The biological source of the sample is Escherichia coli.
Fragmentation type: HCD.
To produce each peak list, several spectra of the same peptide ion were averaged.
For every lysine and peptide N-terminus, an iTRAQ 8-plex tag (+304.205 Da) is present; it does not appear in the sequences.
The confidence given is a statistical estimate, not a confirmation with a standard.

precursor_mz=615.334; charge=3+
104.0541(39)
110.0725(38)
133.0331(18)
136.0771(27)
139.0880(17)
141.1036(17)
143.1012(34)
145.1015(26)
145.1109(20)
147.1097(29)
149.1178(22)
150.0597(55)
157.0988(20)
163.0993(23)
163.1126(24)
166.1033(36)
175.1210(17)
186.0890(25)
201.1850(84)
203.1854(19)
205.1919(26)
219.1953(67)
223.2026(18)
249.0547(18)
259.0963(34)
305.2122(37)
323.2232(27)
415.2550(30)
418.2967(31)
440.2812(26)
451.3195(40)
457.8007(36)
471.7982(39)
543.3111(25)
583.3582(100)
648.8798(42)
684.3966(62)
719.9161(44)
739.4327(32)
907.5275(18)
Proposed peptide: LKAEDMAAANAM
Confidence: confident, 99%
Theoretical neutral mass: 1842.9793 Da; Protein match: Cysteine--tRNA ligase (cysS, P21888); Protein's organism: Escherichia coli; Residues the ladder does not order: K2-D5, A9-A11
Fragment assignments: 104.0541 [M immonium], 150.0597 [y1], 305.2122 [cleaved tag], 418.2967 [b1], 583.3582 [b5 2+], 648.8798 [b6 2+], 684.3966 [b7 2+], 719.9161 [b8 2+]